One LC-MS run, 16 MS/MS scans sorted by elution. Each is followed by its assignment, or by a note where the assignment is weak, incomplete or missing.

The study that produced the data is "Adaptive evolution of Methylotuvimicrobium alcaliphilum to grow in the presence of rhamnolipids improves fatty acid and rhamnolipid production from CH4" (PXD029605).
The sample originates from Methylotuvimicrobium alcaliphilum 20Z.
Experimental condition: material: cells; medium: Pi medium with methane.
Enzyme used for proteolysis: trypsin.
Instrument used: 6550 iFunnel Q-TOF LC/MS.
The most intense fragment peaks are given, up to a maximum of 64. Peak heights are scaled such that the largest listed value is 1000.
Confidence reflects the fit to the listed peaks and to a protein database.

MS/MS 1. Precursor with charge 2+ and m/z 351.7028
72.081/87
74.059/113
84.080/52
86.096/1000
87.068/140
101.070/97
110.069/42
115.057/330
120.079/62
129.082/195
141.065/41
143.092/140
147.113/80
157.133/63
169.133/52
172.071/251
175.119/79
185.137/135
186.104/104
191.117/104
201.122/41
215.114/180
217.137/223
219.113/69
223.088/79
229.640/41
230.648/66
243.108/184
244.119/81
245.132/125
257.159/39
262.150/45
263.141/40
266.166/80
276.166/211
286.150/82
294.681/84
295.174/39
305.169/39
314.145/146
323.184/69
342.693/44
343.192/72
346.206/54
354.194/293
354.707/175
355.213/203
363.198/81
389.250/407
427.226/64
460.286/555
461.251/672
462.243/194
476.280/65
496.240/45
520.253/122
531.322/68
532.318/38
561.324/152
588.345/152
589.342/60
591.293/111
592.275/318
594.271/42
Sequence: not identified

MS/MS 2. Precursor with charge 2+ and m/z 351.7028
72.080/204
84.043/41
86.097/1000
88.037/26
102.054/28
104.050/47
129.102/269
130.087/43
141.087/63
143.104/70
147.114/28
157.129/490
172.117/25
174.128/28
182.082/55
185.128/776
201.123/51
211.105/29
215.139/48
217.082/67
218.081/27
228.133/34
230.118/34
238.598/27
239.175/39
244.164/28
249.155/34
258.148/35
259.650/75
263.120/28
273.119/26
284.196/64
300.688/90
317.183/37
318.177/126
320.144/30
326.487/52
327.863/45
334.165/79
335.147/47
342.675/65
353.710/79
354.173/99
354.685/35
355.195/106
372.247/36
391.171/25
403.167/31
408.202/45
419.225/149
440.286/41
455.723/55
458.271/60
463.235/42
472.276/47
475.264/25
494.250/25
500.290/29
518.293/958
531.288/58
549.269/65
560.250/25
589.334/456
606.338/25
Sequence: unassigned

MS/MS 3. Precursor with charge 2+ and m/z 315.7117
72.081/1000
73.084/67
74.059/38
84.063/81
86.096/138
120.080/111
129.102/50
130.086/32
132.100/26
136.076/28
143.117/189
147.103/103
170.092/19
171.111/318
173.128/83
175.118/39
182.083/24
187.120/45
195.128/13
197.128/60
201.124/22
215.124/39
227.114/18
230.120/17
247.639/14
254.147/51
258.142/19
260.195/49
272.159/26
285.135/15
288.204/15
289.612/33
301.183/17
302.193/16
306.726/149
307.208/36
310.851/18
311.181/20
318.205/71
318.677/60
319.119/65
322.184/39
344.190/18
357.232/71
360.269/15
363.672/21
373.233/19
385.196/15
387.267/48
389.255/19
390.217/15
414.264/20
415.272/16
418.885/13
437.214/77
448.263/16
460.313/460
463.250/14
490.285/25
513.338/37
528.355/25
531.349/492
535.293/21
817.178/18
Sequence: no peptide assigned

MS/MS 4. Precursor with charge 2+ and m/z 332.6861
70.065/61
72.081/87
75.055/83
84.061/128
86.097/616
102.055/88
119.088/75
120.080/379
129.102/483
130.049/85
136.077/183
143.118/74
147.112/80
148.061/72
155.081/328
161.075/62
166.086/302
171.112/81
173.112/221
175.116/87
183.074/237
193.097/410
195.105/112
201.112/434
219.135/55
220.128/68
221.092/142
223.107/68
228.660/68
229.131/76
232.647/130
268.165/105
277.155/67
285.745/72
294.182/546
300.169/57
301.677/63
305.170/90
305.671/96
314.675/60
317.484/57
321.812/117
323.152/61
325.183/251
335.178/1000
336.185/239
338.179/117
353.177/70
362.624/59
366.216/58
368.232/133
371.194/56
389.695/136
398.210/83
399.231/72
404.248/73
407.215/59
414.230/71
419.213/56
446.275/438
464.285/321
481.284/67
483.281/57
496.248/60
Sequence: no reliable match

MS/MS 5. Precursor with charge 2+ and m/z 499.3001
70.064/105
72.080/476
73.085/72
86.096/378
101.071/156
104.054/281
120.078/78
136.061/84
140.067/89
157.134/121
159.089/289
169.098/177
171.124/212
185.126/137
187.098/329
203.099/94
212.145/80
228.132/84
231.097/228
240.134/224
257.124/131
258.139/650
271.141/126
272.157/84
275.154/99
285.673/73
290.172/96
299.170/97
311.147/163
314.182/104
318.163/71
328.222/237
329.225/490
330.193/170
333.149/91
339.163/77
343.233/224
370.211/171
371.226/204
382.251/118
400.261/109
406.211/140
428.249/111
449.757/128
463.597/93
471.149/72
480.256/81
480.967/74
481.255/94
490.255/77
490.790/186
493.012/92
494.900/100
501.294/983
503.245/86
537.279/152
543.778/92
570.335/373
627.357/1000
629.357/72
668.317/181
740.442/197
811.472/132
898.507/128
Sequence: unassigned

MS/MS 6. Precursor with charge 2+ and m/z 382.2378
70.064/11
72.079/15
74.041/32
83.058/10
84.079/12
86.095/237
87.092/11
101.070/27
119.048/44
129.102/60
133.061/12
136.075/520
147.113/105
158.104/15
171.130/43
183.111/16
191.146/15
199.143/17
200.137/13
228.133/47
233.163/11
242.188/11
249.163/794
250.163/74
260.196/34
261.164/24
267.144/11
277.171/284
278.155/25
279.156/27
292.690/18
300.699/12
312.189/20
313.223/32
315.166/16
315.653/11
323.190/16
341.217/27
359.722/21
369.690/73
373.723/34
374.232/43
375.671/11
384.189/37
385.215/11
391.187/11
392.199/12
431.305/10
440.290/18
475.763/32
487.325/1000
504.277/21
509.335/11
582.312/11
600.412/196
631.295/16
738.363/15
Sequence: none found

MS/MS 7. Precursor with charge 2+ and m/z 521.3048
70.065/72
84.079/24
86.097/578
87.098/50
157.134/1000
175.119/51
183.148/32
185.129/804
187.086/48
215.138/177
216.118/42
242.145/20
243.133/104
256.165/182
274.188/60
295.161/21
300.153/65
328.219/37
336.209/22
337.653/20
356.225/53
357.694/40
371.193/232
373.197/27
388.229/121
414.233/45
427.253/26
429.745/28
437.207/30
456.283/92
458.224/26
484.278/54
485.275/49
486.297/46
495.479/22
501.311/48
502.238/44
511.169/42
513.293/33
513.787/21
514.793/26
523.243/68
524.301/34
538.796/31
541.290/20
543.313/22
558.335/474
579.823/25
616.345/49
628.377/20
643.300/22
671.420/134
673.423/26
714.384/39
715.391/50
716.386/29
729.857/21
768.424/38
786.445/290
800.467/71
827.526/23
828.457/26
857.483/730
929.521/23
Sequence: DLAAAVVARR
Confidence in the match: less likely
Fragment annotation:
70.065/72 = ?
84.079/24 = ?
86.097/578 = L/I immonium
87.098/50 = ?
157.134/1000 = ?
175.119/51 = y1+
183.148/32 = ?
185.129/804 = ?
187.086/48 = ?
215.138/177 = ?
216.118/42 = ?
242.145/20 = ?
243.133/104 = ?
256.165/182 = ?
274.188/60 = ?
295.161/21 = ?
300.153/65 = b3+
328.219/37 = ?
336.209/22 = ?
337.653/20 = ?
356.225/53 = ?
357.694/40 = ?
371.193/232 = b4+
373.197/27 = ?
388.229/121 = ?
414.233/45 = ?
427.253/26 = ?
429.745/28 = ?
437.207/30 = ?
456.283/92 = ?
458.224/26 = ?
484.278/54 = ?
485.275/49 = ?
486.297/46 = ?
495.479/22 = ?
501.311/48 = ?
502.238/44 = ?
511.169/42 = ?
513.293/33 = ?
513.787/21 = ?
514.793/26 = ?
523.243/68 = ?
524.301/34 = ?
538.796/31 = ?
541.290/20 = b6+
543.313/22 = ?
558.335/474 = ?
579.823/25 = ?
616.345/49 = ?
628.377/20 = ?
643.300/22 = ?
671.420/134 = y6+
673.423/26 = ?
714.384/39 = ?
715.391/50 = ?
716.386/29 = ?
729.857/21 = ?
768.424/38 = ?
786.445/290 = ?
800.467/71 = ?
827.526/23 = ?
828.457/26 = ?
857.483/730 = ?
929.521/23 = ?

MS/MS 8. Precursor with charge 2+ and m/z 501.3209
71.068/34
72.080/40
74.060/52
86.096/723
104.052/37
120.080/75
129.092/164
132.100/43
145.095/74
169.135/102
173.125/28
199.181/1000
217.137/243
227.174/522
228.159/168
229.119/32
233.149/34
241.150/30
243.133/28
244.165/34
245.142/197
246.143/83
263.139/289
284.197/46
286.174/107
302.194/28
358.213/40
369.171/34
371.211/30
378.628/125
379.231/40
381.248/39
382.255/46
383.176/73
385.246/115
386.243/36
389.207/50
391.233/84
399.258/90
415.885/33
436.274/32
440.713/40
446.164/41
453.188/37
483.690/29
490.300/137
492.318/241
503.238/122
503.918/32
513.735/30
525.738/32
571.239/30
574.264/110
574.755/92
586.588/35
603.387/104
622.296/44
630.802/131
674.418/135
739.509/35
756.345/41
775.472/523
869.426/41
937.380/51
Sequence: none found

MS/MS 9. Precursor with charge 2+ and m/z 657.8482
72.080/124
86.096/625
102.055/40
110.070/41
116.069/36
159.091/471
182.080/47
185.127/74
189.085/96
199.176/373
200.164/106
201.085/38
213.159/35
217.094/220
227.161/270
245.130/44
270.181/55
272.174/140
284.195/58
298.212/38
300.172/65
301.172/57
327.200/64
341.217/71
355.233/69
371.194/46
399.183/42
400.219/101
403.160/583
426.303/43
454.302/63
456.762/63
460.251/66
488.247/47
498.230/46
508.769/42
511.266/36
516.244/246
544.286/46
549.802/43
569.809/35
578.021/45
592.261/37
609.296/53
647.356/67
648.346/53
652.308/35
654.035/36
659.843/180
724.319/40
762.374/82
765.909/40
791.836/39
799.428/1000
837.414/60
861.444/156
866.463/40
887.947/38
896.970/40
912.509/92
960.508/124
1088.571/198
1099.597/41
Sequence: unknown

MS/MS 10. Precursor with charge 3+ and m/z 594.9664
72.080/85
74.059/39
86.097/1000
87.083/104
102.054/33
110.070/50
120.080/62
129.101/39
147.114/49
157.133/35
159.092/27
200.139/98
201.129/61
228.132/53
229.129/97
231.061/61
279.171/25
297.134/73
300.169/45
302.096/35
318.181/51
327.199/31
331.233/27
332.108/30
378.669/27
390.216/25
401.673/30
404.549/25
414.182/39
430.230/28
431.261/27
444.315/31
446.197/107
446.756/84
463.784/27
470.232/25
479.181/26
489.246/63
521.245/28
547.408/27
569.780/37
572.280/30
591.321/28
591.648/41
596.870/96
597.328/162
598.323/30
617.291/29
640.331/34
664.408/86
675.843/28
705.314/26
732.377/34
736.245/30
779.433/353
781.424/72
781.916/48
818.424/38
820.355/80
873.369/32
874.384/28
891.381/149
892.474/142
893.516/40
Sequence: QGGVFTDDAIDGYIALK
Confidence in the match: almost certain
Mods: none; Chemical formula: C80H123N19O27; Calculated mass: 1781.8836 Da; Error: -3.5 ppm; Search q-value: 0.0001; From protein: Glutamine synthetase (glnA, G4T2S0); Location: 431-447
Fragment annotation:
72.080/85 = V immonium
74.059/39 = y1++
86.097/1000 = L/I immonium
87.083/104 = ?
102.054/33 = ?
110.070/50 = ?
120.080/62 = F immonium
129.101/39 = y1-H2O+
147.114/49 = y1+
157.133/35 = ?
159.092/27 = ?
200.139/98 = ?
201.129/61 = ?
228.132/53 = ?
229.129/97 = ?
231.061/61 = internal-DD
279.171/25 = ?
297.134/73 = ?
300.169/45 = ?
302.096/35 = internal-DDA
318.181/51 = ?
327.199/31 = ?
331.233/27 = y3+
332.108/30 = internal-TDD
378.669/27 = ?
390.216/25 = y7++
401.673/30 = ?
404.549/25 = ?
414.182/39 = ?
430.230/28 = ?
431.261/27 = ?
444.315/31 = y4+
446.197/107 = ?
446.756/84 = y8++
463.784/27 = ?
470.232/25 = ?
479.181/26 = ?
489.246/63 = b5+
521.245/28 = ?
547.408/27 = ?
569.780/37 = ?
572.280/30 = b6-H2O+
591.321/28 = ?
591.648/41 = ?
596.870/96 = ?
597.328/162 = ?
598.323/30 = ?
617.291/29 = ?
640.331/34 = ?
664.408/86 = y6+
675.843/28 = ?
705.314/26 = b7+
732.377/34 = ?
736.245/30 = ?
779.433/353 = y7+
781.424/72 = ?
781.916/48 = ?
818.424/38 = ?
820.355/80 = b8+
873.369/32 = b9-H2O+
874.384/28 = ?
891.381/149 = b9+
892.474/142 = ?
893.516/40 = ?

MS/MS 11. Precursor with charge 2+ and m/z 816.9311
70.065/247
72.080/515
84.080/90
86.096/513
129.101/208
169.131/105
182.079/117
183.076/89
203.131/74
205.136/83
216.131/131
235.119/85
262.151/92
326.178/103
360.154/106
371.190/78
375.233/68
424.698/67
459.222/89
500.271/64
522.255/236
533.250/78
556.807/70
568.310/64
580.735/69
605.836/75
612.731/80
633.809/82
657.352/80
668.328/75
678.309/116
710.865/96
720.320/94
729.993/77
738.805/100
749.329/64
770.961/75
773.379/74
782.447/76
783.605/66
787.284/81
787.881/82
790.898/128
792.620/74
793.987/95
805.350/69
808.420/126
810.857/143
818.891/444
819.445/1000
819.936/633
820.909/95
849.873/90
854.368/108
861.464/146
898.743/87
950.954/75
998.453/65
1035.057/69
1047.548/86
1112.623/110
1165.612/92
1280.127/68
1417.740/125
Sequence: SKQELADMLLELSR
Confidence in the match: highly likely
Mods: none; Chemical formula: C69H121N19O24S; Calculated mass: 1631.8553 Da; Error: -4.7 ppm; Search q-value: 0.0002; From protein: Large ribosomal subunit protein uL29 (rpmC, G4STL0); Location: 10-23
Fragment annotation:
70.065/247 = ?
72.080/515 = ?
84.080/90 = K-NH3 immonium
86.096/513 = L/I immonium
129.101/208 = ?
169.131/105 = ?
182.079/117 = ?
183.076/89 = ?
203.131/74 = ?
205.136/83 = ?
216.131/131 = b2+
235.119/85 = ?
262.151/92 = y2+
326.178/103 = b3-H2O+
360.154/106 = ?
371.190/78 = ?
375.233/68 = y3+
424.698/67 = ?
459.222/89 = ?
500.271/64 = ?
522.255/236 = ?
533.250/78 = ?
556.807/70 = ?
568.310/64 = b5-H2O+
580.735/69 = ?
605.836/75 = ?
612.731/80 = ?
633.809/82 = ?
657.352/80 = b6+
668.328/75 = ?
678.309/116 = ?
710.865/96 = ?
720.320/94 = ?
729.993/77 = ?
738.805/100 = ?
749.329/64 = ?
770.961/75 = ?
773.379/74 = ?
782.447/76 = ?
783.605/66 = ?
787.284/81 = ?
787.881/82 = ?
790.898/128 = ?
792.620/74 = ?
793.987/95 = ?
805.350/69 = ?
808.420/126 = precursor-NH3++
810.857/143 = ?
818.891/444 = ?
819.445/1000 = ?
819.936/633 = ?
820.909/95 = ?
849.873/90 = ?
854.368/108 = ?
861.464/146 = ?
898.743/87 = ?
950.954/75 = ?
998.453/65 = ?
1035.057/69 = ?
1047.548/86 = y9+
1112.623/110 = ?
1165.612/92 = ?
1280.127/68 = ?
1417.740/125 = y12+

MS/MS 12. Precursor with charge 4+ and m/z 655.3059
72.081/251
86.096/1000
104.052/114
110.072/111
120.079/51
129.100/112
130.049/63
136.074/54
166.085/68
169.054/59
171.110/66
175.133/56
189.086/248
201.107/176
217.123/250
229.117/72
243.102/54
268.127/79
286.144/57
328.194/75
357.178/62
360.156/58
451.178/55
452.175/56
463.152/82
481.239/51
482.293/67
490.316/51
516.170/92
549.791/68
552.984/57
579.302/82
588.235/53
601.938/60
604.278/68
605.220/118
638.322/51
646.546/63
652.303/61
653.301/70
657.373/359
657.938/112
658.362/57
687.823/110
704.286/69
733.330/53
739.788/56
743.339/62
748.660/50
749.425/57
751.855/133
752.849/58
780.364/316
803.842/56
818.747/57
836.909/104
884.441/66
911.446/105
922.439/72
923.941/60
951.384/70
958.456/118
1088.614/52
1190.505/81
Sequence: SEMDAAVAGNLGQALYHWEAAEER
Confidence in the match: highly likely
Mods: none; Chemical formula: C112H168N32O39S; Calculated mass: 2617.1867 Da; Error: +3.0 ppm; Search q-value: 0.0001; From protein: OmpA-like domain-containing protein (MEALZ_0586, G4SZZ3); Location: 32-55
Fragment annotation:
72.081/251 = V immonium
86.096/1000 = L/I immonium
104.052/114 = M immonium
110.072/111 = H immonium
120.079/51 = ?
129.100/112 = ?
130.049/63 = ?
136.074/54 = Y immonium
166.085/68 = ?
169.054/59 = ?
171.110/66 = internal-AV
175.133/56 = ?
189.086/248 = a2+
201.107/176 = ?
217.123/250 = ?
229.117/72 = ?
243.102/54 = ?
268.127/79 = ?
286.144/57 = ?
328.194/75 = ?
357.178/62 = internal-DAAV
360.156/58 = ?
451.178/55 = ?
452.175/56 = ?
463.152/82 = b4+
481.239/51 = ?
482.293/67 = ?
490.316/51 = ?
516.170/92 = b5-H2O+
549.791/68 = ?
552.984/57 = ?
579.302/82 = ?
588.235/53 = ?
601.938/60 = ?
604.278/68 = ?
605.220/118 = b6+
638.322/51 = ?
646.546/63 = ?
652.303/61 = y10++
653.301/70 = ?
657.373/359 = ?
657.938/112 = ?
658.362/57 = ?
687.823/110 = y11++
704.286/69 = b7+
733.330/53 = ?
739.788/56 = ?
743.339/62 = y12-NH3++
748.660/50 = ?
749.425/57 = ?
751.855/133 = y12++
752.849/58 = ?
780.364/316 = y13++
803.842/56 = ?
818.747/57 = ?
836.909/104 = y14++
884.441/66 = ?
911.446/105 = ?
922.439/72 = y16++
923.941/60 = ?
951.384/70 = ?
958.456/118 = ?
1088.614/52 = ?
1190.505/81 = y9+

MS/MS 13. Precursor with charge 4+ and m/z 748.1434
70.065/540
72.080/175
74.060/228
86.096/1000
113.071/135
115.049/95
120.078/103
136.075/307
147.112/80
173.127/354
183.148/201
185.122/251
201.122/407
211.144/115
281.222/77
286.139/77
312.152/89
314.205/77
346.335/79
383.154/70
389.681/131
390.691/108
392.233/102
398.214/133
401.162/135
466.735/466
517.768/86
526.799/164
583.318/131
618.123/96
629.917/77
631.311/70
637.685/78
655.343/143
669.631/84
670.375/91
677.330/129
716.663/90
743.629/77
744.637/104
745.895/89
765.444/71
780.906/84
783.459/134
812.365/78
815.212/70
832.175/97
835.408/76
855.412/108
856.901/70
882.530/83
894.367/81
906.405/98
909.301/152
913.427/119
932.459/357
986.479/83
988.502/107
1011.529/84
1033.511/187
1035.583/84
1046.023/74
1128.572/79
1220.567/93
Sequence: TVIGVAELVTSPIPTSDYITPPYVWDR
Confidence in the match: highly likely
Mods: none; Chemical formula: C139H213N31O42; Calculated mass: 2988.5484 Da; Error: -1.3 ppm; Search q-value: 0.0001; From protein: Exosortase system-associated protein, TIGR04073 family (MEALZ_0585, G4SZZ2); Location: 85-111
Fragment annotation:
70.065/540 = P immonium
72.080/175 = V immonium
74.060/228 = a1+
86.096/1000 = L/I immonium
113.071/135 = ?
115.049/95 = ?
120.078/103 = ?
136.075/307 = Y immonium
147.112/80 = ?
173.127/354 = a2+
183.148/201 = internal-PI-CO
185.122/251 = ?
201.122/407 = b2+
211.144/115 = internal-PI
281.222/77 = ?
286.139/77 = internal-TSP
312.152/89 = ?
314.205/77 = b3+
346.335/79 = ?
383.154/70 = ?
389.681/131 = ?
390.691/108 = ?
392.233/102 = ?
398.214/133 = ?
401.162/135 = ?
466.735/466 = y7++
517.768/86 = ?
526.799/164 = ?
583.318/131 = ?
618.123/96 = ?
629.917/77 = ?
631.311/70 = ?
637.685/78 = ?
655.343/143 = ?
669.631/84 = ?
670.375/91 = b7+
677.330/129 = ?
716.663/90 = ?
743.629/77 = ?
744.637/104 = ?
745.895/89 = ?
765.444/71 = b8-H2O+
780.906/84 = ?
783.459/134 = b8+
812.365/78 = ?
815.212/70 = ?
832.175/97 = ?
835.408/76 = y6+
855.412/108 = y14++
856.901/70 = ?
882.530/83 = b9+
894.367/81 = ?
906.405/98 = ?
909.301/152 = ?
913.427/119 = ?
932.459/357 = y7+
986.479/83 = ?
988.502/107 = ?
1011.529/84 = ?
1033.511/187 = y8+
1035.583/84 = ?
1046.023/74 = ?
1128.572/79 = y9-H2O+
1220.567/93 = ?

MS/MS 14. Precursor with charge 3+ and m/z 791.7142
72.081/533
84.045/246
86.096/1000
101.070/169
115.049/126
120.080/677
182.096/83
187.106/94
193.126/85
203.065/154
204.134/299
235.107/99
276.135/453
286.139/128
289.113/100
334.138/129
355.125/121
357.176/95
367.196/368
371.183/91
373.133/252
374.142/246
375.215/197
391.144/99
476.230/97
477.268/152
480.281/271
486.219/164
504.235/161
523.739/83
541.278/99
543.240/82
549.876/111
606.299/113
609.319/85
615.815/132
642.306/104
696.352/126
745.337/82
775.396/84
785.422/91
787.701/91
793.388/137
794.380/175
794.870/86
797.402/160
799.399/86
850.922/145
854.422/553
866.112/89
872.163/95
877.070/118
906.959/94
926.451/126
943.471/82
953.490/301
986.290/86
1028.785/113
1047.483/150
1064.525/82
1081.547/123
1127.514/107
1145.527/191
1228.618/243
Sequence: SDSTIGDLADAVFQVGTSELYGK
Confidence in the match: almost certain
Mods: none; Chemical formula: C103H161N25O39; Calculated mass: 2372.1384 Da; Error: -7.4 ppm; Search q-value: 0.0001; From protein: 3-hexulose-6-phosphate isomerase (hpi1, G4T0K4); Location: 111-133
Fragment annotation:
72.081/533 = V immonium
84.045/246 = E-H2O immonium
86.096/1000 = L/I immonium
101.070/169 = Q immonium
115.049/126 = ?
120.080/677 = F immonium
182.096/83 = ?
187.106/94 = y2-NH3+
193.126/85 = ?
203.065/154 = b2+
204.134/299 = y2+
235.107/99 = ?
276.135/453 = internal-FQ
286.139/128 = internal-IGD
289.113/100 = ?
334.138/129 = ?
355.125/121 = ?
357.176/95 = internal-GDLA
367.196/368 = y3+
371.183/91 = ?
373.133/252 = b4-H2O+
374.142/246 = ?
375.215/197 = ?
391.144/99 = b4+
476.230/97 = ?
477.268/152 = ?
480.281/271 = y4+
486.219/164 = b5-H2O+
504.235/161 = ?
523.739/83 = ?
541.278/99 = y10++
543.240/82 = b6-H2O+
549.876/111 = ?
606.299/113 = y11-NH3++
609.319/85 = y5+
615.815/132 = ?
642.306/104 = ?
696.352/126 = y6+
745.337/82 = ?
775.396/84 = ?
785.422/91 = ?
787.701/91 = ?
793.388/137 = ?
794.380/175 = ?
794.870/86 = ?
797.402/160 = y7+
799.399/86 = ?
850.922/145 = ?
854.422/553 = y8+
866.112/89 = ?
872.163/95 = ?
877.070/118 = ?
906.959/94 = y17++
926.451/126 = y18-H2O++
943.471/82 = ?
953.490/301 = y9+
986.290/86 = ?
1028.785/113 = ?
1047.483/150 = ?
1064.525/82 = y10-NH3+
1081.547/123 = y10+
1127.514/107 = b12-H2O+
1145.527/191 = b12+
1228.618/243 = y11+

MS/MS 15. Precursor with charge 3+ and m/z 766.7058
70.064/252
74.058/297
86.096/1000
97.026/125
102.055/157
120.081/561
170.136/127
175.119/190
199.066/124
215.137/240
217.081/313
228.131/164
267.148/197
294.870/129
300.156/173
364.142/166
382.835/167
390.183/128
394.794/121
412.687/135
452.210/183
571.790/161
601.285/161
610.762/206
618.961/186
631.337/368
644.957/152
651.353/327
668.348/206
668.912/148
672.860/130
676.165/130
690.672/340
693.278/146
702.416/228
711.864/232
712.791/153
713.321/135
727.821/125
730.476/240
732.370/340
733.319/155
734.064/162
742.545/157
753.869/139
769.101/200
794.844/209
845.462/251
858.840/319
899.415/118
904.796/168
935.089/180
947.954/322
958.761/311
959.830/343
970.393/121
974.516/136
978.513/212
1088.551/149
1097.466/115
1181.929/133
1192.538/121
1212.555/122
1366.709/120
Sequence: EGFFETLSEGINELTDVIER
Confidence in the match: highly likely
Mods: none; Chemical formula: C101H156N24O37; Calculated mass: 2297.1063 Da; Error: -4.7 ppm; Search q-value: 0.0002; From protein: Methyl-accepting chemotaxis sensory transducer with Pas/Pac sensor (MEALZ_2872, G4T0E6); Location: 413-432
Fragment annotation:
70.064/252 = ?
74.058/297 = ?
86.096/1000 = L/I immonium
97.026/125 = ?
102.055/157 = a1+
120.081/561 = F immonium
170.136/127 = ?
175.119/190 = y1+
199.066/124 = ?
215.137/240 = ?
217.081/313 = ?
228.131/164 = ?
267.148/197 = ?
294.870/129 = ?
300.156/173 = internal-EGI
364.142/166 = ?
382.835/167 = ?
390.183/128 = ?
394.794/121 = ?
412.687/135 = ?
452.210/183 = ?
571.790/161 = ?
601.285/161 = ?
610.762/206 = ?
618.961/186 = ?
631.337/368 = y5+
644.957/152 = ?
651.353/327 = ?
668.348/206 = ?
668.912/148 = ?
672.860/130 = ?
676.165/130 = ?
690.672/340 = ?
693.278/146 = b6-H2O+
702.416/228 = ?
711.864/232 = ?
712.791/153 = ?
713.321/135 = ?
727.821/125 = ?
730.476/240 = ?
732.370/340 = y6+
733.319/155 = ?
734.064/162 = ?
742.545/157 = ?
753.869/139 = ?
769.101/200 = ?
794.844/209 = ?
845.462/251 = y7+
858.840/319 = ?
899.415/118 = ?
904.796/168 = ?
935.089/180 = ?
947.954/322 = ?
958.761/311 = ?
959.830/343 = ?
970.393/121 = ?
974.516/136 = y8+
978.513/212 = ?
1088.551/149 = y9+
1097.466/115 = b10+
1181.929/133 = ?
1192.538/121 = b11-H2O+
1212.555/122 = ?
1366.709/120 = ?

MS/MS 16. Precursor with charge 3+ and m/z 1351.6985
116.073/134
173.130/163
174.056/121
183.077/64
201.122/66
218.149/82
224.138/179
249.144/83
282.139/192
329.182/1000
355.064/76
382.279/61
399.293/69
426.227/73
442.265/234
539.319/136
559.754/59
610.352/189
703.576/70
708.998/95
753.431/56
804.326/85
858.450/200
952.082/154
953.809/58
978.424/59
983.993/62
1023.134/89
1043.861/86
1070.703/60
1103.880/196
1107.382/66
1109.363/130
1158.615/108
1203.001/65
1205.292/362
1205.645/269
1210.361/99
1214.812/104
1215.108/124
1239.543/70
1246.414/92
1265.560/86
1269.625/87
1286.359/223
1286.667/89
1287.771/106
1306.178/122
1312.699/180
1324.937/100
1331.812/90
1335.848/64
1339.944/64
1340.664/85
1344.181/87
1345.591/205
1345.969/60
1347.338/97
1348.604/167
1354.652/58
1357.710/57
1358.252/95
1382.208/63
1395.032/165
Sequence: SIQIPAINESESAAAVAVGEEVFGQVFNETLVHQLVTR
Confidence in the match: about even
Fragment annotation:
116.073/134 = ?
173.130/163 = a2+
174.056/121 = ?
183.077/64 = ?
201.122/66 = b2+
218.149/82 = ?
224.138/179 = ?
249.144/83 = ?
282.139/192 = ?
329.182/1000 = b3+
355.064/76 = ?
382.279/61 = ?
399.293/69 = ?
426.227/73 = ?
442.265/234 = b4+
539.319/136 = b5+
559.754/59 = ?
610.352/189 = b6+
703.576/70 = ?
708.998/95 = ?
753.431/56 = y6+
804.326/85 = ?
858.450/200 = ?
952.082/154 = ?
953.809/58 = ?
978.424/59 = ?
983.993/62 = ?
1023.134/89 = ?
1043.861/86 = ?
1070.703/60 = ?
1103.880/196 = ?
1107.382/66 = ?
1109.363/130 = ?
1158.615/108 = ?
1203.001/65 = ?
1205.292/362 = ?
1205.645/269 = ?
1210.361/99 = ?
1214.812/104 = ?
1215.108/124 = ?
1239.543/70 = ?
1246.414/92 = ?
1265.560/86 = ?
1269.625/87 = b12+
1286.359/223 = ?
1286.667/89 = ?
1287.771/106 = ?
1306.178/122 = ?
1312.699/180 = y24-H2O++
1324.937/100 = ?
1331.812/90 = ?
1335.848/64 = ?
1339.944/64 = ?
1340.664/85 = b13+
1344.181/87 = ?
1345.591/205 = ?
1345.969/60 = ?
1347.338/97 = ?
1348.604/167 = ?
1354.652/58 = ?
1357.710/57 = ?
1358.252/95 = ?
1382.208/63 = ?
1395.032/165 = ?